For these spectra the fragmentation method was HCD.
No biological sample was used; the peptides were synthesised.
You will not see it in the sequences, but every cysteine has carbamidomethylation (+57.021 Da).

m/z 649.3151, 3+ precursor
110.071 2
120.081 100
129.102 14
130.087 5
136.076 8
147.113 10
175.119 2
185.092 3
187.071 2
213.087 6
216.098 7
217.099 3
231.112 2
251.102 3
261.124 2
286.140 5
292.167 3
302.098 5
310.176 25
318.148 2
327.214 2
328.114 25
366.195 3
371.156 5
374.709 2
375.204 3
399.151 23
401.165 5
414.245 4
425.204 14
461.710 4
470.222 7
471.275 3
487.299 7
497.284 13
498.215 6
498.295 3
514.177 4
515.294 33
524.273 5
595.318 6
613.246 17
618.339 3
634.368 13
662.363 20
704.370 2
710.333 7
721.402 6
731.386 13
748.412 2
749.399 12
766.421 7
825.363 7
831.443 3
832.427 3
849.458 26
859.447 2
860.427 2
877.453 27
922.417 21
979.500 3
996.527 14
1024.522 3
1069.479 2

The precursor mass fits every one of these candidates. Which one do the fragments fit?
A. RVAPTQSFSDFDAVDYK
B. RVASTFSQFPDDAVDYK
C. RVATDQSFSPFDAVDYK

B - RVASTFSQFPDDAVDYK.

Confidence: 0.99
Labelled peaks: {"b2-NH3^2+": 120.081, "y1-H2O": 129.102, "y1-NH3": 130.087, "imm(Y)": 136.076, "y1": 147.113, "int. PD-CO": 185.092, "int. DA": 187.071, "int. PD": 213.087, "int. SQ": 216.098, "int. DAV": 286.140, "y2-H2O": 292.167, "int. DDA": 302.098, "y2": 310.176, "b3": 327.214, "int. PDD": 328.114, "b7-H2O^2+": 366.195, "b7^2+": 375.204, "int. PDDA": 399.151, "int. DDAV": 401.165, "b4": 414.245, "y3": 425.204, "y8^2+": 461.710, "a5": 487.299, "b5-H2O": 497.284, "b5": 515.294, "y4": 524.273, "int. PDDAVD": 613.246, "a6": 634.368, "b6": 662.363, "y6": 710.333, "a7": 721.402, "b7-H2O": 731.386, "b7": 749.399, "y7": 825.363, "a8": 849.458, "b8-H2O": 859.447, "b8-NH3": 860.427, "b8": 877.453, "y8": 922.417, "a9": 996.527, "b9": 1024.522, "y9": 1069.479}